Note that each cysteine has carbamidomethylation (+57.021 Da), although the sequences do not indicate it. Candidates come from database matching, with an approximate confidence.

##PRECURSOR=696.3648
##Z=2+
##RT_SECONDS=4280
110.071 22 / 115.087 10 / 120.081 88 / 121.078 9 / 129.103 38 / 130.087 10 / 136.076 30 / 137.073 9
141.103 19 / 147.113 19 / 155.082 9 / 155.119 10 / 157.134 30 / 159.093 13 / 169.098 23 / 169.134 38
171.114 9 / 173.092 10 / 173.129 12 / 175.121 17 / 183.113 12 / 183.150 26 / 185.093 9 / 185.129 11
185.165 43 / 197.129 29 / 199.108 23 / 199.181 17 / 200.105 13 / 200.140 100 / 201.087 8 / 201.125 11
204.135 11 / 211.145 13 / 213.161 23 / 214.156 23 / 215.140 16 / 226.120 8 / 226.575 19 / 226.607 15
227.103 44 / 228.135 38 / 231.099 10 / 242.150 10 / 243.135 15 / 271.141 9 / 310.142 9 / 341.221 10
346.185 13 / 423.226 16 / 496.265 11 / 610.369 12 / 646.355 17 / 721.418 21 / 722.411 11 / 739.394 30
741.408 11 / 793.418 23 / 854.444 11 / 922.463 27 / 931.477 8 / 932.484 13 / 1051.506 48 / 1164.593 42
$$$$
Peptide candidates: {"NIIEEFASEALR": "near certain, 99%"}
Mods: none
Calculated mass: 1390.7092 Da
Mass error: +4.2 ppm
Matched intensity: 31%
Bond coverage: 6 of 11
Observed mass: 1390.715 Da
Stretches of unproven order: N1-I2, A7-L11
Fragment assignments:
* 120.081 = imm(F)
* 175.121 = y1+
* 200.140 = a2+
* 228.135 = b2+
* 341.221 = b3+
* 646.355 = y6+
* 793.418 = y7+
* 922.463 = y8+
* 1051.506 = y9+
* 1164.593 = y10+

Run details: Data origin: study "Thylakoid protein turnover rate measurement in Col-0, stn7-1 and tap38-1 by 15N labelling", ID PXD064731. Species: Arabidopsis thaliana. The sample: strain: Col-0; genotype: wild type; treatment: 15N metabolic labelling. Protein digestion was performed with trypsin. Acquisition: HCD on Orbitrap Exploris 240.